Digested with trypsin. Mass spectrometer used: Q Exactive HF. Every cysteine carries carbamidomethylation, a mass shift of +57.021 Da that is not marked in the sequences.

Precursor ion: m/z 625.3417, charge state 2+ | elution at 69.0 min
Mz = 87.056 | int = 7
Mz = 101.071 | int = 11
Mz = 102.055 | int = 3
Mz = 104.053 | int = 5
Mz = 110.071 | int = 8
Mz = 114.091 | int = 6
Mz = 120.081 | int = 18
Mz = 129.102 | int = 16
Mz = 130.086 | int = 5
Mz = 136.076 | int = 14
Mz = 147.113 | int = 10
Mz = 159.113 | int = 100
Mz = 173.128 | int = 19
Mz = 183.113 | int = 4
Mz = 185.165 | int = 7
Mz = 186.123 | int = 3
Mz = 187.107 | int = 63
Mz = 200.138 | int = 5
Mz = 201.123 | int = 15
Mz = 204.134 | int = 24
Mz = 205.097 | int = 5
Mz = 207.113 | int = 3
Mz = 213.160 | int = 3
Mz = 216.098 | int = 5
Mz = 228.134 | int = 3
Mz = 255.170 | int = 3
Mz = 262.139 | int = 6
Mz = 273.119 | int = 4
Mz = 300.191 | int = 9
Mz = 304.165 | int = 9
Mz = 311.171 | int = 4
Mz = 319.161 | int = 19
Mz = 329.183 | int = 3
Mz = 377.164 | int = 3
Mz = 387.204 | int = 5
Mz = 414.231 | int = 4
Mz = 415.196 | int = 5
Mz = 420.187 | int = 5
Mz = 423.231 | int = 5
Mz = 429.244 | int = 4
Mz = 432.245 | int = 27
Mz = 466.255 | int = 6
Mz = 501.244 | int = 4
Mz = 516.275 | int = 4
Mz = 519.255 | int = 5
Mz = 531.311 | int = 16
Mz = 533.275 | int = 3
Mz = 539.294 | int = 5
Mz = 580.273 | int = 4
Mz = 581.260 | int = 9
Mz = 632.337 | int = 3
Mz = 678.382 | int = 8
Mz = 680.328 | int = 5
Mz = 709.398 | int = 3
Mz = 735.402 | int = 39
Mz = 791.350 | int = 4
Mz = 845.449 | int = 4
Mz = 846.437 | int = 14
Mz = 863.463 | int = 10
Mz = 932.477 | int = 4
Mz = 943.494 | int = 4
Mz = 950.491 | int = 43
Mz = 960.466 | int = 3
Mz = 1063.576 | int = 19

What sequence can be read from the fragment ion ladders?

The precursor ion (m/z 625.3417, charge 2+) has a neutral mass of 1248.669 Da.

y-ion ladder, read starting at the C-terminus, from H2O plus a proton (19.018):
y1 147.113: +128.095 = K
y2 204.134: +57.021 = G
y3 319.161: +115.027 = D
y4 432.245: +113.084 = L/I
y5 531.311: +99.066 = V
y6 678.382: +147.071 = F
y7 735.402: +57.020 = G
y8 863.463: +128.061 = Q
y9 950.491: +87.028 = S
y10 1063.576: +113.085 = L/I
From the end of the y ladder to the whole peptide (MH+): 186.10 = possibly S + V (order not shown)

Beginning at a proton (1.007), read the b ions from the N-terminus:
b2 187.107: +186.100 = possibly S + V (order not shown)
b3 300.191: +113.084 = L/I

Reading, N- to C-terminus: (186.100 Da)LSQGFVLDGK (unresolved stretches are given as masses). Any L could be I.

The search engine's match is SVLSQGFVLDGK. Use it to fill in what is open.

SV accounts for the 186.100 gap (calc. 186.100).
Peptide mass: 1248.671 Da (calculated).

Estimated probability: 99%
Ions assigned:
immonium Q	101.071
immonium F	120.081
y(1)-H2O	129.102
y(1)-NH3	130.086
y(1)	147.113
a(2)	159.113
internal LS-CO	173.128
internal LS-H2O	183.113
internal VL-CO	185.165
y(2)-H2O	186.123
b(2)	187.107
internal LS	201.123
y(2)	204.134
internal GF	205.097
internal VL	213.160
internal SQ	216.098
internal SQG	273.119
b(3)	300.191
internal GFV	304.165
internal LSQ-H2O	311.171
y(3)	319.161
internal LSQ	329.183
y(4)-H2O	414.231
internal SQGF	420.187
y(8)-H2O²⁺	423.231
y(4)	432.245
y(5)	531.311
y(6)	678.382
y(7)	735.402
y(8)-H2O	845.449
y(8)-NH3	846.437
y(8)	863.463
y(9)-H2O	932.477
y(9)	950.491
y(10)	1063.576